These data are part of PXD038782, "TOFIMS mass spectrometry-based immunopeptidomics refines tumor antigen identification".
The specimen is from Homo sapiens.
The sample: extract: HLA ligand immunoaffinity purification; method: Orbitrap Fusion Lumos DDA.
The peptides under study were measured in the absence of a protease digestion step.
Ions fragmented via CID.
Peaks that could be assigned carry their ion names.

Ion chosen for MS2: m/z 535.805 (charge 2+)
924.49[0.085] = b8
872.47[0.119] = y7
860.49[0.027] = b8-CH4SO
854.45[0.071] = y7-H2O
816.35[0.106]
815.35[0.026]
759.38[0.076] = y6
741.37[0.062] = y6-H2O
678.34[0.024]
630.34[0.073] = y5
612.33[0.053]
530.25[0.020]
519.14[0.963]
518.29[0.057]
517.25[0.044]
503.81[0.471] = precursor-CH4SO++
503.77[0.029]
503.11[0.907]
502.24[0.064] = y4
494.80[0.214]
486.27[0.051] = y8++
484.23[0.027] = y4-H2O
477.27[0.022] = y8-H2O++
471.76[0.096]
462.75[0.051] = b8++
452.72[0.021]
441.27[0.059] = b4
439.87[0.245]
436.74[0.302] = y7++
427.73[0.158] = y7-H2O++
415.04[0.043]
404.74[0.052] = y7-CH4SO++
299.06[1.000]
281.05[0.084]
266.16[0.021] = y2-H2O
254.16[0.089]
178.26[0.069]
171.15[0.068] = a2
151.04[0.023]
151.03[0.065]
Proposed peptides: {"VVLEKAM[Oxidation]HK": "almost certain"}
PTMs: oxidation on M7 | Backbone bonds with an ion: 6 of 8 | Protein: Ras and Rab interactor 2 (RIN2, Q8WYP3) | Organism: Homo sapiens